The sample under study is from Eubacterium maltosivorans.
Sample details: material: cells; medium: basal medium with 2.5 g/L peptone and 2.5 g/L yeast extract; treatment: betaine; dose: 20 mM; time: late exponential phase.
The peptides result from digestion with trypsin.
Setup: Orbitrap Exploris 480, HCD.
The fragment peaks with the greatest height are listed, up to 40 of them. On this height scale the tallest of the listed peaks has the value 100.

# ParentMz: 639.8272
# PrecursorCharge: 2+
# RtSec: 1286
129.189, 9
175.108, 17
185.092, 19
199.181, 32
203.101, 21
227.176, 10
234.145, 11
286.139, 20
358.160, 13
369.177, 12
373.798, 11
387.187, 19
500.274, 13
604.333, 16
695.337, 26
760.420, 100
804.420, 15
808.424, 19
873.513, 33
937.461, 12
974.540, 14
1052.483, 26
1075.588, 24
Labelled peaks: y(7) (695.337); y(8) (808.424); y(9) (937.461); y(10) (1052.483); b(2) (227.176); b(7) (804.420); a(2) (199.181); int(LDE) (358.160)
Best hit: LLDEIGYGAEAK
Chance of being right: 0.90
PTMs: none; Error: -8.2 ppm; Matched intensity: 31%; Organism: Eubacterium maltosivorans; Measured neutral mass: 1277.640 Da; Residues whose order the peaks leave open: G6-Y7, G8-K12